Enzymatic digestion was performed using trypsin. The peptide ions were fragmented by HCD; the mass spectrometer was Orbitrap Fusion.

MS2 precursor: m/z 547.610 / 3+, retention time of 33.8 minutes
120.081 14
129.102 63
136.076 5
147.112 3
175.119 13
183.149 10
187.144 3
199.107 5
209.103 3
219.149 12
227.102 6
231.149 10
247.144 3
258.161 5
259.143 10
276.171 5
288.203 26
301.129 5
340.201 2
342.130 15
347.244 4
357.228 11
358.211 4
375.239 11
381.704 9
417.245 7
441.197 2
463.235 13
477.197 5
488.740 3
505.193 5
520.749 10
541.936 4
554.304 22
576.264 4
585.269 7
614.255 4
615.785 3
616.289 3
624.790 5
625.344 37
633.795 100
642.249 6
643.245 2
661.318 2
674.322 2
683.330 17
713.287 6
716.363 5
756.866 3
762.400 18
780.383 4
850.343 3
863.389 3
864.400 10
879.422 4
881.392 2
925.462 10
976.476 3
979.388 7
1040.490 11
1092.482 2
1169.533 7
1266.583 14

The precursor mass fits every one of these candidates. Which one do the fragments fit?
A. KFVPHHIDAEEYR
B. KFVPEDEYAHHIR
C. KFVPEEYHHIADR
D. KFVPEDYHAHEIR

D, which is KFVPEDYHAHEIR.

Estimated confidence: high
Peak labels:
120.081: Imm-F
136.076: Imm-Y
175.119: y1+
199.107: int(PE-CO)
209.103: int(HA)
219.149: int(FV-CO)
227.102: int(PE)
247.144: int(FV)
258.161: b2-H2O+
259.143: b2-NH3+
276.171: b2+
288.203: y2+
301.129: int(YH)
342.130: int(PED)
347.244: a3+
357.228: b3-H2O+
358.211: b3-NH3+
375.239: b3+
381.704: y6++
417.245: y3+
441.197: int(VPED)
463.235: y7++
505.193: int(PEDY)
520.749: y8++
541.936: precursor-NH3+++
554.304: y4+
576.264: y9-H2O++
585.269: y9++
624.790: y10-H2O++
625.344: y5+
633.795: y10++
642.249: int(PEDYH)
674.322: y11-H2O++
683.330: y11++
713.287: int(PEDYHA)
716.363: b6+
756.866: y12++
762.400: y6+
879.422: b7+
925.462: y7+
1040.490: y8+
1169.533: y9+
1266.583: y10+